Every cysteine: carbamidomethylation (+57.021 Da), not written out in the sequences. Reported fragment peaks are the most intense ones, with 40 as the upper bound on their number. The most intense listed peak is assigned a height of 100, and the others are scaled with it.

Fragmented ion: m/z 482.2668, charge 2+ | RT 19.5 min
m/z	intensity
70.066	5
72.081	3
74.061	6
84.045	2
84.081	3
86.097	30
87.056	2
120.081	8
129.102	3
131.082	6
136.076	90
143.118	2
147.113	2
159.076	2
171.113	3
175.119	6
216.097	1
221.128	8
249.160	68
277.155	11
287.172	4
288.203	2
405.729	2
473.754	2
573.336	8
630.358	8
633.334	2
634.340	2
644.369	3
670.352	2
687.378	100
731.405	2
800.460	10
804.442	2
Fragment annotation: 175.12 [y1]; 288.20 [y2]; 573.34 [y5]; 287.17 [y5 2+]; 630.36 [y6]; 687.38 [y7]; 800.46 [y8]; 277.16 [b2]; 670.35 [y7-NH3]; 249.16 [a2]; 473.75 [parent-NH3 2+]; 143.12 [int. LG-CO]; 171.11 [int. LG]; 70.07 [imm P]; 74.06 [imm T]; 86.10 [imm L/I]; 136.08 [imm Y]
Candidates, best first:
1. YLGGPTSIR: firm
PTMs: none | Formula: C43H70N12O13 | Calculated monoisotopic mass: 962.5185 Da | Explained intensity: 87% | Backbone bonds with an ion: 6 of 8 | Protein match: Sorting and assembly machinery component 50 homolog (SAMM50, Q9Y512) | Organism: Homo sapiens

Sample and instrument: Species: Homo sapiens. Sample details: run type: fraction series; strain: MHCC97H; material: cells; health: hepatocellular carcinoma; method: Q Exactive, data-dependent LC-MS/MS; fraction: fraction 5. Fragmentation used: HCD.